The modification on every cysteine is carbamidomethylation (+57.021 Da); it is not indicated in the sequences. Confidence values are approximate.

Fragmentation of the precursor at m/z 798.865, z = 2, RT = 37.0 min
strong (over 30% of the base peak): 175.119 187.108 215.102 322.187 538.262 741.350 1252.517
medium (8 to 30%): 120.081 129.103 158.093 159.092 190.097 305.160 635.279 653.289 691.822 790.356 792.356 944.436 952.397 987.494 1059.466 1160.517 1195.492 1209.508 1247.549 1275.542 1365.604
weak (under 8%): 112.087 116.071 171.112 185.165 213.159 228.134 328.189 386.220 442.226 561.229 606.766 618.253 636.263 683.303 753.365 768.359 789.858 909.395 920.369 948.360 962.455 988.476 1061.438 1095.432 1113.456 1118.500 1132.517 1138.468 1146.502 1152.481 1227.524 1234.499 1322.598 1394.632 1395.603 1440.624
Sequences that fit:
1. DVLGGWCRDSEFR, 0.99
Mods: only the fixed ones | Chemical formula: C68H101N21O22S | Neutral mass: 1595.715 Da | Residues the ladder does not order: W6-R8
Labelled peaks:
322.187 → y2
187.108 → a2
175.119 → y1
741.350 → y12^2+
538.262 → y4
215.102 → b2
1252.517 → y10-17
1275.542 → b11
1059.466 → b9
952.397 → y7-17
1247.549 → a11
159.092 → immonium W
305.160 → y2-17
653.289 → y5
790.356 → prec-17^2+
120.081 → immonium F
1195.492 → y9-17
1365.604 → y11-17
635.279 → y10^2+
944.436 → b8
691.822 → y11^2+
792.356 → y6-17
158.093 → y1-17
112.087 → immonium R-17
683.303 → y11-17^2+
1138.468 → y8-17
789.858 → prec-18^2+
185.165 → VL-28 internal
171.112 → LG internal
1146.502 → b10
636.263 → y5-17
442.226 → b5
328.189 → b3
1118.500 → a10
228.134 → LGG internal
606.766 → y9^2+
213.159 → VL internal

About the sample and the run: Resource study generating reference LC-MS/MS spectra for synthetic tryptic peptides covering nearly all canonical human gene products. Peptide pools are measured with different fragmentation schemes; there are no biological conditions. Conditions of this sample: run type: standard. The fragmentation method was HCD. Origin: chemical peptide synthesis.